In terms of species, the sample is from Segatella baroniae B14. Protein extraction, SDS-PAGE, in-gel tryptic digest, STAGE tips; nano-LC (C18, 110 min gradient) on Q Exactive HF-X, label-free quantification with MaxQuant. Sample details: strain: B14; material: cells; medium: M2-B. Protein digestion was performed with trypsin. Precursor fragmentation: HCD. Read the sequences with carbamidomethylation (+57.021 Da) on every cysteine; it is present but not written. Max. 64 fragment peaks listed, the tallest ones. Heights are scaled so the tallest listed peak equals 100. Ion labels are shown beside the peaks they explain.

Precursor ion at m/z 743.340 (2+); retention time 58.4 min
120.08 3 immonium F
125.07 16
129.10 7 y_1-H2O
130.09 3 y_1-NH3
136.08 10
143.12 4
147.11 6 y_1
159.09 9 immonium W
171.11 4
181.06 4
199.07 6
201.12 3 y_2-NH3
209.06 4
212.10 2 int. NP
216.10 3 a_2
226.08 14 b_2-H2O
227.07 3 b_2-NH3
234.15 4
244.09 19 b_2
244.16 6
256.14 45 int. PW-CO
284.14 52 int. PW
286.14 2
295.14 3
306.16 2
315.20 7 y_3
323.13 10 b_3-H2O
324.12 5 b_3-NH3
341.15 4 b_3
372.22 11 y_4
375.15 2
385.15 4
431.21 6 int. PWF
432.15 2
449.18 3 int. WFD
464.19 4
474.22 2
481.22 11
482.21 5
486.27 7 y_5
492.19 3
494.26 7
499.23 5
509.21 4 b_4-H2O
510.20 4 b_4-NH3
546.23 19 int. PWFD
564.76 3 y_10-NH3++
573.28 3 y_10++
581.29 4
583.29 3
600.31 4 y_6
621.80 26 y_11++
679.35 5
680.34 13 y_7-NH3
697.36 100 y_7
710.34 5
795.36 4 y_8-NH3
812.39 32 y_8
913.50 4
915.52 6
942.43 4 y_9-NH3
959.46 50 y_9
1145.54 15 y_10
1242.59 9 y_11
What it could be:
1. ENPWFDPNNGPAK, almost certain, 99%
Elemental formula: C67H92N18O21
Theoretical neutral mass: 1484.6684 Da
Intensity explained: 79%
Backbone bonds with an ion: 10 of 12
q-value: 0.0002
From protein: Uncharacterized protein (PBR_1091, D8E002)
Location: 234-246
Taxon: Segatella baroniae
Precursor neutral mass: 1484.665 Da
Stretches of unproven order: E1-N2, P11-A12